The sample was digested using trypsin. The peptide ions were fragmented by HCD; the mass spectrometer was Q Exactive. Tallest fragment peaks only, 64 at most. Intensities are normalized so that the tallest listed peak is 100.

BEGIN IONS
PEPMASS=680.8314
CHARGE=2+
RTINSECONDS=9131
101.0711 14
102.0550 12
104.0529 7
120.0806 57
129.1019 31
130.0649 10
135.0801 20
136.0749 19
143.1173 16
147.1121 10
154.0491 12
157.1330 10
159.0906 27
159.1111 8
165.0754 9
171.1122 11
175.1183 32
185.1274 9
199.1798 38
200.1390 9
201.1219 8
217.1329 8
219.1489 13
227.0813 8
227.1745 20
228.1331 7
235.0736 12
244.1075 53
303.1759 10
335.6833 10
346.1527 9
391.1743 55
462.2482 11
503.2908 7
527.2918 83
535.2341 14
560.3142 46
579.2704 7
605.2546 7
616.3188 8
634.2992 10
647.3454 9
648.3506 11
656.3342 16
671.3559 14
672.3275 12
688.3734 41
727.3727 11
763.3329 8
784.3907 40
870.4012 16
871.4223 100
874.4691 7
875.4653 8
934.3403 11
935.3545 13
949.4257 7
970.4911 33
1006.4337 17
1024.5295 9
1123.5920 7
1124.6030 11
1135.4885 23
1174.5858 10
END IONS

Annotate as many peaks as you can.
175.1183 y(1) +R; 527.2918 y(5); 656.3342 y(6) +E; 727.3727 y(7) +A; 784.3907 y(8) +G; 871.4223 y(9) +S; 970.4911 y(10) +V; 1174.5858 y(12) +GF; 244.1075 b(2) +WG; 391.1743 b(3) +F; 634.2992 b(6) +VSG; 672.3275 parent-NH3++; 102.0550 imm E; 120.0806 imm F; 159.0906 imm W

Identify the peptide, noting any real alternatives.
WGFVSGAEPPSAR, 99%

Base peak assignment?
At m/z 871.4223 the ion is y(9), which denotes the last 9 residues (SGAEPPSAR), charge 1+.

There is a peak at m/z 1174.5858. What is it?
For m/z 1174.5858, the assignment is y(12): the last 12 residues (GFVSGAEPPSAR), charge 1+.